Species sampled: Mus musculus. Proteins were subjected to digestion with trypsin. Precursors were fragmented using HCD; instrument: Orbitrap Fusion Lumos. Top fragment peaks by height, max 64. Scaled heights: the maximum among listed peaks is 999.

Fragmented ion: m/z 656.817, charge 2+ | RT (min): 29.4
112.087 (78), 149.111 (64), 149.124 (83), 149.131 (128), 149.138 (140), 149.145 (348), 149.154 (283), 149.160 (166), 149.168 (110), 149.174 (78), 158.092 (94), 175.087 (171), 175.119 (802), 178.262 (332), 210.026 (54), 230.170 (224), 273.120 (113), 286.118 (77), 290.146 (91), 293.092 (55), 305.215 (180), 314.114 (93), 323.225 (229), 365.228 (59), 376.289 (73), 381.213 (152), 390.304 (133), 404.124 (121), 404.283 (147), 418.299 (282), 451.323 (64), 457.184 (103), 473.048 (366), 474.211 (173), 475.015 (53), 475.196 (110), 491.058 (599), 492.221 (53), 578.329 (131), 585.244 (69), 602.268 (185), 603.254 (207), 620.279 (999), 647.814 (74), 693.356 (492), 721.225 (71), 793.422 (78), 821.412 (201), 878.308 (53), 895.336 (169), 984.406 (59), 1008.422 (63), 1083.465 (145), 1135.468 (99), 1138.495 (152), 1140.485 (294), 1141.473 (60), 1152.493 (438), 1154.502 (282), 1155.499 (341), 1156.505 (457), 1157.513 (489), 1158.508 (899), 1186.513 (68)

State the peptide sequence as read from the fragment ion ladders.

Given a precursor m/z of 656.817 and a charge of 2+, the neutral mass equals 1311.619 Da.

Reading from the C-terminal end, the y series starts at water plus a proton (19.018):
y1 175.119: +156.101 = R
y2 290.146: +115.027 = D
y 492.221: +202.075 = possibly A + M, or D + S
y 620.279: +128.058 = Q
y 895.336: +275.057 = possibly C(+57.02) + D
Spacing between the final y ion and MH+: 417.29 = L/I with the terminal +304.21

The b ladder begins at 1.007 (a proton) and is read from the N-terminus:
b1 418.299: +417.292 = L/I with the terminal +304.21
b2 578.329: +160.030 = C(+57.02)
b3 693.356: +115.027 = D
b4 821.412: +128.056 = Q
(MH+ - H2O) less the final b ion: 473.20 = a gap of unknown composition

Partial sequence: [+304.2071]-LC[+57.0215]DQ<202.075>DR. Mass does not tell L from I, so L stands for either.

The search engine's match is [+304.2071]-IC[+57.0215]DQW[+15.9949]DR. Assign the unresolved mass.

W[+15.9949] weighs 202.074, for the gap of 202.075.
Whole peptide: calculated 1311.620 Da, measured 1311.619.

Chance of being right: 90%
Matched peaks: 620.279 y(4), 175.119 y(1), 693.356 b(3), 418.299 b(1), 603.254 y(4)-NH3, 821.412 b(4), 602.268 y(4)-H2O, 305.215 whole tag, 474.211 y(3)-H2O, 895.336 y(6), 390.304 a(1), 578.329 b(2), 404.124 C[+57.0215]DQ internal, 273.120 y(2)-NH3, 475.196 y(3)-NH3, 158.092 y(1)-NH3, 290.146 y(2), 112.087 Imm-R-NH3, 793.422 a(4), 647.814 parent-H2O^2+, 492.221 y(3), 878.308 y(6)-NH3